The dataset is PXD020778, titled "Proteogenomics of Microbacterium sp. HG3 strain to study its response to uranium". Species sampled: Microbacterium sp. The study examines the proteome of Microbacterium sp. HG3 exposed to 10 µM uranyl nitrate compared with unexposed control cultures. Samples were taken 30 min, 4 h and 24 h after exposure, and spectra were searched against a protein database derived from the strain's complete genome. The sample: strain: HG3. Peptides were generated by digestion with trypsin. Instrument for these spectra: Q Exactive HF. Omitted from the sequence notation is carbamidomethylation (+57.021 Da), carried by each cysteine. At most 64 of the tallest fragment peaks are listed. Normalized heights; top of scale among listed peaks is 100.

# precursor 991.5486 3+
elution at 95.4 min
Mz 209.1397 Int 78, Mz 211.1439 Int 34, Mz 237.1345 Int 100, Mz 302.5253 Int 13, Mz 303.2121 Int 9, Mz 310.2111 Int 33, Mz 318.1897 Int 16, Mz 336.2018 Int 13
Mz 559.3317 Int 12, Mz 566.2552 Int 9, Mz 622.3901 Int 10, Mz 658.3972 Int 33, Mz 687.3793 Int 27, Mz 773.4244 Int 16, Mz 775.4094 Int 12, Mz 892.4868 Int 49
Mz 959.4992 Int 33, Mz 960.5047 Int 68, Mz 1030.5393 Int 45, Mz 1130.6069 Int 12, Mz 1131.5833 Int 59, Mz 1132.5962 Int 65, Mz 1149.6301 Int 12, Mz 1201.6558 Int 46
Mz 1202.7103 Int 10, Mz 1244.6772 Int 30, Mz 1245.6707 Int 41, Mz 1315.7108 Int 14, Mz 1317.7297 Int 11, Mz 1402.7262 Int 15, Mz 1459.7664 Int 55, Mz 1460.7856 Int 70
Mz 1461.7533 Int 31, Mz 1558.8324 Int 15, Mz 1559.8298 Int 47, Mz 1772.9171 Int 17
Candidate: HVVDDKVVPIVGGVVGSALTAWDVANAKR (prob. 99%)
Chemical formula: C133H218N38O39; Explained intensity: 68%; Backbone bonds with an ion: 16 of 28; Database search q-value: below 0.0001; Measured neutral mass: 2971.624 Da
Assignments: 209.1397 a2; 211.1439 PI internal; 237.1345 b2; 303.2121 y2; 310.2111 VPI internal; 318.1897 b3-H2O; 336.2018 b3; 559.3317 y5; 566.2552 b5; 658.3972 y6; 773.4244 y7; 775.4094 b7-H2O; 892.4868 b8; 959.4992 y8; 1030.5393 y9; 1131.5833 y10; 1132.5962 y10 iso1; 1244.6772 y11; 1245.6707 y11 iso1; 1315.7108 b13; 1402.7262 y13; 1459.7664 y14; 1558.8324 y15